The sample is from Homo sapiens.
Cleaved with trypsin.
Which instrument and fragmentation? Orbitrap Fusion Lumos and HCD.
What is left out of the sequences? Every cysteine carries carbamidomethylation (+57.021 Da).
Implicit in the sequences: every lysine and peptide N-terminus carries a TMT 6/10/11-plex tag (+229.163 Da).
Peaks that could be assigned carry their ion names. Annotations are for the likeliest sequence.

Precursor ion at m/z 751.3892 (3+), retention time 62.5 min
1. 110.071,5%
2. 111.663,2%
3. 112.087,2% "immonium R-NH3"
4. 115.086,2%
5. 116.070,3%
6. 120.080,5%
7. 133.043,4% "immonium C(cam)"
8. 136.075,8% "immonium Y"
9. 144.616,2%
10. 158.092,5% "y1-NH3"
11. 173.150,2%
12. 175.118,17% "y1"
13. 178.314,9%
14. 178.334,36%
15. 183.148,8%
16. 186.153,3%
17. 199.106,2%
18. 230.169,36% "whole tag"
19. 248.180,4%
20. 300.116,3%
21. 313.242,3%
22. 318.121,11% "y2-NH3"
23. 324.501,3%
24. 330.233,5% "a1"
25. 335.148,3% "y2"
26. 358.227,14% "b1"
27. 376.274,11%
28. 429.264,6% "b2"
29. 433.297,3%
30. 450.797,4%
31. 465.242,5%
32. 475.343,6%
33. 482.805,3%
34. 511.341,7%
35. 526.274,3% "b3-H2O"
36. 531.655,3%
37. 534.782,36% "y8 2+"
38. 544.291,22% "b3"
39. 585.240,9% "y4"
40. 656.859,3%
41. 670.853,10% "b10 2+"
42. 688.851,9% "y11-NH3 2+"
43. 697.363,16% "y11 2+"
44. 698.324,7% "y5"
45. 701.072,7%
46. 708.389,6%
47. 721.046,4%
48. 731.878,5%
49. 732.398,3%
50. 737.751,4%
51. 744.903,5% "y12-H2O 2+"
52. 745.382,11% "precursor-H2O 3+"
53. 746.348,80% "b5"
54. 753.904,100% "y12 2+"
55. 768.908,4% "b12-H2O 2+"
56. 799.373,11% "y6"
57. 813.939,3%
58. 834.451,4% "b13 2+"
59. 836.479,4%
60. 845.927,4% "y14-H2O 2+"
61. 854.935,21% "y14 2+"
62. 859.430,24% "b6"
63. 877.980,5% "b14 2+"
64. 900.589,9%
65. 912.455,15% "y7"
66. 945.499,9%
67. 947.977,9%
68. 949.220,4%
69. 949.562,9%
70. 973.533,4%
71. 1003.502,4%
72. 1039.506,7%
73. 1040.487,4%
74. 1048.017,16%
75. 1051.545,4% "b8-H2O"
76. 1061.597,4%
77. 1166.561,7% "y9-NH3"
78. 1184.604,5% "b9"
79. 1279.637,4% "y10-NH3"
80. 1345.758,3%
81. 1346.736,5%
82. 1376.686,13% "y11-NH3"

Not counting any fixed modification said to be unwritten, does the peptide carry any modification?
None.

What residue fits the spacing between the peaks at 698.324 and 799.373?
The distance between the peaks is 101.049, which fits the residue mass of threonine (T), 101.048.

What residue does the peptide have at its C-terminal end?
Arginine, symbol R.

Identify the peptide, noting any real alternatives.
QADSDIPLDRLTISYCR (confidence 99%)